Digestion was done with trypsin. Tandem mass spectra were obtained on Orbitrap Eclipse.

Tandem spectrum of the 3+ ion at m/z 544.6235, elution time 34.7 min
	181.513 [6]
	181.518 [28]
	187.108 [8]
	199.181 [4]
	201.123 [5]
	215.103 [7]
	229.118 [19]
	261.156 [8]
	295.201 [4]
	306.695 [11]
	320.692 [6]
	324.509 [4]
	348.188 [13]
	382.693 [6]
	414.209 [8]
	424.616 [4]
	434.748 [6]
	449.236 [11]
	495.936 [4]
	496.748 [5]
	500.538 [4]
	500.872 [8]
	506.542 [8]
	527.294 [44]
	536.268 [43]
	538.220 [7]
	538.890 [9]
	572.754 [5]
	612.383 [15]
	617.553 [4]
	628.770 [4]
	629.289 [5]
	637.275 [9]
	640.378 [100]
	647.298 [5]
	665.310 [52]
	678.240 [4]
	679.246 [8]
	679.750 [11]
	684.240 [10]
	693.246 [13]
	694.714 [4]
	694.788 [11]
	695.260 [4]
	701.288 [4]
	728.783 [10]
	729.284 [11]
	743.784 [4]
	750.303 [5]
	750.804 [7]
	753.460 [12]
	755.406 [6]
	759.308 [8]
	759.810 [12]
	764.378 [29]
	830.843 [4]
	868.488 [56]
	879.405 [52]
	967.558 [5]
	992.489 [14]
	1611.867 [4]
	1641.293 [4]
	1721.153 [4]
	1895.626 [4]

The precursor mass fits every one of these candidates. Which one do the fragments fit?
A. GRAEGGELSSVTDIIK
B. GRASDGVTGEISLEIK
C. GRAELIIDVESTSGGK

GRAELIIDVESTSGGK, option C. A count of matched b and y ions gives 1 for A, 0 for B and 18 for C.

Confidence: 0.99
Marked peaks: 261.156 -> y3; 348.188 -> y4; 449.236 -> y5; 536.268 -> y6; 665.310 -> y7; 764.378 -> y8; 382.693 -> y8++; 879.405 -> y9; 992.489 -> y10; 496.748 -> y10++; 414.209 -> b4; 527.294 -> b5; 640.378 -> b6; 320.692 -> b6++; 753.460 -> b7; 868.488 -> b8; 434.748 -> b8++; 967.558 -> b9; 187.108 -> y2-NH3; 647.298 -> y7-H2O; 612.383 -> a6; 201.123 -> int. ID-CO; 215.103 -> int. DV; 229.118 -> int. ID